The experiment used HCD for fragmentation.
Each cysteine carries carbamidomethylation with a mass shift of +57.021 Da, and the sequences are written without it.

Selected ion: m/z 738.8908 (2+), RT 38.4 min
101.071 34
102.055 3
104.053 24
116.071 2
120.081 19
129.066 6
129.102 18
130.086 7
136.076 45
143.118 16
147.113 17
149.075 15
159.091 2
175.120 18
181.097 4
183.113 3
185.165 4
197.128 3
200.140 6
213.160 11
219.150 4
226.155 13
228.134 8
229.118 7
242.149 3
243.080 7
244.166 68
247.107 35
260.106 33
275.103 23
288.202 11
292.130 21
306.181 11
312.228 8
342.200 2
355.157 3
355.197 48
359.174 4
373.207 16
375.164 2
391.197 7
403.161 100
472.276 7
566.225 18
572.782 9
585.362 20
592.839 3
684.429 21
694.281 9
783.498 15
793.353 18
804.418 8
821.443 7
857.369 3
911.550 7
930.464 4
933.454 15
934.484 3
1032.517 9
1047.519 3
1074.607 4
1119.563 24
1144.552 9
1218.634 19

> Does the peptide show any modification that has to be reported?
Yes. What should be reported: cyclisation to pyroglutamate on the N-terminus.

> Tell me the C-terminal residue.
K, that is, lysine.

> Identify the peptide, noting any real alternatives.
{"(pyro)-QYQYQVVLVEPK": "99%"}

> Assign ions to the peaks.
101.071 immonium Q | 102.055 immonium E | 129.102 y1-H2O | 130.086 y1-NH3 | 136.076 immonium Y | 147.113 y1 | 185.165 internal-VL-CO | 200.140 internal-QV-CO | 213.160 internal-VL | 226.155 y2-H2O | 228.134 internal-QV | 229.118 internal-VE | 244.166 y2 | 247.107 a2 | 275.103 b2 | 292.130 internal-YQ | 312.228 internal-VVL | 342.200 internal-LVE | 355.197 y3-H2O | 373.207 y3 | 375.164 a3 | 391.197 internal-YQV | 403.161 b3 | 472.276 y4 | 566.225 b4 | 585.362 y5 | 592.839 y10-H2O^2 | 684.429 y6 | 694.281 b5 | 783.498 y7 | 793.353 b6 | 911.550 y8

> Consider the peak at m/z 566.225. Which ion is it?
Assignment for m/z 566.225: b4, i.e. the first 4 residues (QYQY), charge 1+.

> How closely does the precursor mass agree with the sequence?
By calculation the m/z is 738.8903, which means an error of +0.7 ppm.